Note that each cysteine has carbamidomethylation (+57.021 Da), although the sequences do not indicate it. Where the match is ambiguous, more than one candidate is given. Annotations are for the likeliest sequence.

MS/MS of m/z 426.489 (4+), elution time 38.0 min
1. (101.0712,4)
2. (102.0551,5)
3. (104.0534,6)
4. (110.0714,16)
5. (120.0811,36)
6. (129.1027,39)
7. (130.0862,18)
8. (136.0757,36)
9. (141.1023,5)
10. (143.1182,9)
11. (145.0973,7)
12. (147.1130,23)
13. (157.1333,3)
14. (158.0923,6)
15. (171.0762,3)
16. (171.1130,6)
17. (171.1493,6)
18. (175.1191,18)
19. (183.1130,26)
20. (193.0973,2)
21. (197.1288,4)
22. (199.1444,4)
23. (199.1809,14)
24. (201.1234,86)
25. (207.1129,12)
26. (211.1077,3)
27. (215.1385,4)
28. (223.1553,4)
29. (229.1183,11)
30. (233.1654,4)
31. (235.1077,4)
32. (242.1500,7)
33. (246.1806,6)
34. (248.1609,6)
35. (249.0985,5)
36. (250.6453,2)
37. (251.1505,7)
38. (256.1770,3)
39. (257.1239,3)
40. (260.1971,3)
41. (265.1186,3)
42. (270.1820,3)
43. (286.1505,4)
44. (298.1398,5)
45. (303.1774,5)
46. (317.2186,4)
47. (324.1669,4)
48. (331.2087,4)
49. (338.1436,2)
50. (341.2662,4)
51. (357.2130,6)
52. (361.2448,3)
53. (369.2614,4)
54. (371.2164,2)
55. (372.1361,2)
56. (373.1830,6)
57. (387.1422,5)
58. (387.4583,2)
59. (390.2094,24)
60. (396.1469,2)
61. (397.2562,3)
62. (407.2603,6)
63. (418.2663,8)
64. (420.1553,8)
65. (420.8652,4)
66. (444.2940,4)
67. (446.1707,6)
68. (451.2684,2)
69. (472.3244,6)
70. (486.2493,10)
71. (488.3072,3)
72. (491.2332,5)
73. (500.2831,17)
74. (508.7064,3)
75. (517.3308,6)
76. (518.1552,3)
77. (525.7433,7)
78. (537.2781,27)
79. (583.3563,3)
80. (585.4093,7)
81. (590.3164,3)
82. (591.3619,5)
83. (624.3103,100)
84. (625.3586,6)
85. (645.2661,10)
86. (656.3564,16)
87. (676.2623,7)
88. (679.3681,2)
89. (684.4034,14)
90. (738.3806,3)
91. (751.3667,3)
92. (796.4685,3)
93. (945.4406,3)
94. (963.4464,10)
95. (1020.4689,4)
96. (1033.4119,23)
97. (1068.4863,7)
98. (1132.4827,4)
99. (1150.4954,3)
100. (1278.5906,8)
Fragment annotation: 129.1027: y1-H2O | 120.0811: b2-NH3 2+ | 147.1130: y1 | 130.0862: y1-NH3 | 110.0714: imm. H | 684.4034: y6 | 104.0534: imm. M | 102.0551: imm. E | 341.2662: a3 | 369.2614: b3 | 260.1971: y2 | 256.1770: b2 | 583.3563: y5 | 397.2562: y3 | 371.2164: b6 2+
Matches: {"RVIKEDMFTSVHIK": "tentative, 45%", "RVLKEDMFTSVHIK": "tentative, 45%"}
Observed mass: 1701.927 Da

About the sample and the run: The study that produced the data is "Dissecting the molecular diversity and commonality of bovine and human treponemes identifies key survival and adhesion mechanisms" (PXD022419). Recorded for this sample: organism: Treponema phagedenis; material: cell pellet. Digestion enzyme: trypsin. These spectra were measured on Q Exactive.